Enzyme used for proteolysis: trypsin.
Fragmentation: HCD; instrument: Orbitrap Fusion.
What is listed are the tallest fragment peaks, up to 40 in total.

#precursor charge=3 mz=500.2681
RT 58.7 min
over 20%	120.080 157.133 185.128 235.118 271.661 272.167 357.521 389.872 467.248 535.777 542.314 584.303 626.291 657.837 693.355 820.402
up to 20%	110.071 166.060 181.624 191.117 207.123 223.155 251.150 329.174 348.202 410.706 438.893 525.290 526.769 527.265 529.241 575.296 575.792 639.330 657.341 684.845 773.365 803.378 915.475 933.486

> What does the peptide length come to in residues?
A total of 12 residues.

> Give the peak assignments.
542.314  y4
271.661  y4^2
657.341  y5
329.174  y5^2
820.402  y6
410.706  y6^2
933.486  y7
467.248  y7^2
535.777  y8^2
584.303  y9^2
389.872  y9^3
657.837  y10^2
438.893  y10^3
693.355  y11^2
185.128  b2
525.290  y4-NH3
803.378  y6-NH3
575.792  y9-NH3^2
684.845  y11-NH3^2
527.265  b9-H2O^2
157.133  a2
207.123  internal PH-CO
223.155  internal HL-CO
235.118  internal PH
251.150  internal HL
348.202  internal PHL
529.241  internal HLYN[Deamidated]
626.291  internal PHLYN[Deamidated]
110.071  imm(H)
120.080  imm(F)

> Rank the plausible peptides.
IAFPHLYN[Deamidated]NRPR (prob. 0.99)